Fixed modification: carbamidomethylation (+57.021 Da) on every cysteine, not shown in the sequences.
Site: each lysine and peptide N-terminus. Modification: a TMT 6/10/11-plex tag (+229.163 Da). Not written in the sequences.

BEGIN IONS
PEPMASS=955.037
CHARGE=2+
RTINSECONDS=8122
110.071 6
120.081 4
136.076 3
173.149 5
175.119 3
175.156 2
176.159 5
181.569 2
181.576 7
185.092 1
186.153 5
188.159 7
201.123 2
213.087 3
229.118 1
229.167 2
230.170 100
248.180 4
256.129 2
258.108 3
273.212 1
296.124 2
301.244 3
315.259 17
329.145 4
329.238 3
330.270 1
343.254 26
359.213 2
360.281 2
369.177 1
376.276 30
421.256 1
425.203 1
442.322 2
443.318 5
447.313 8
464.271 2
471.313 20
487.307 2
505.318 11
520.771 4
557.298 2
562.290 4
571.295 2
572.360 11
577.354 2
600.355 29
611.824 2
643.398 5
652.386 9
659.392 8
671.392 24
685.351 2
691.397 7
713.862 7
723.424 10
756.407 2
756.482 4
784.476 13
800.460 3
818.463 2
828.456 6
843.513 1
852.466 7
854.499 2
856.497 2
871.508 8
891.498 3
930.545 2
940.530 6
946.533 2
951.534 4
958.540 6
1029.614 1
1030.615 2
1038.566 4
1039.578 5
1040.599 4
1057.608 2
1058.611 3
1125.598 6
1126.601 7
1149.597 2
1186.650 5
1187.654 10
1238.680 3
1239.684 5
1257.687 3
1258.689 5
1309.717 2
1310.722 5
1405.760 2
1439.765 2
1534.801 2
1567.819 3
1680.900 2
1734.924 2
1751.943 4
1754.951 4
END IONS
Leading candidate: LQEALSSVEAFEK
Posterior probability: 99%
Monoisotopic mass: 1908.0610 Da | Matched intensity: 68% | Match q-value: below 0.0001 | Order not fixed by the main ion series: none
Peak labels:
120.08 → F immonium
201.12 → int(LS)
229.12 → int(VE)
230.17 → tag ion
258.11 → int(QE)
315.26 → a1
329.15 → int(QEA)
343.25 → b1
376.28 → y1
443.32 → a2
471.31 → b2
487.31 → y2-H2O
505.32 → y2
572.36 → a3
600.36 → b3
643.40 → a4
652.39 → y3
671.39 → b4
723.42 → y4
756.48 → a5
784.48 → b5
843.51 → a6
852.47 → y5
871.51 → b6
930.55 → a7
940.53 → b7-H2O
951.53 → y6
958.54 → b7
1029.61 → a8
1030.62 → a8 isotope
1038.57 → y7
1039.58 → y7 isotope
1057.61 → b8
1125.60 → y8
1126.60 → y8 isotope
1186.65 → b9
1238.68 → y9
1239.68 → b10-H2O
1257.69 → b10
1309.72 → y10

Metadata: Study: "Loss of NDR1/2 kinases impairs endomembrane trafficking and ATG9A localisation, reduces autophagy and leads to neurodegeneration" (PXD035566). Source species: Mus musculus. The sample: strain: C57BL/6J background; material: hippocampus; time: postnatal day 20; extract: total proteome (phospho-enrichment flow-through), high-pH reversed-phase fraction; tmt mix: 5 control and 5 Ndr1/2 double knockout hippocampi; fraction: high-pH fraction 4. Protease used: trypsin. Acquisition details: instrument Orbitrap Eclipse, fragmentation HCD.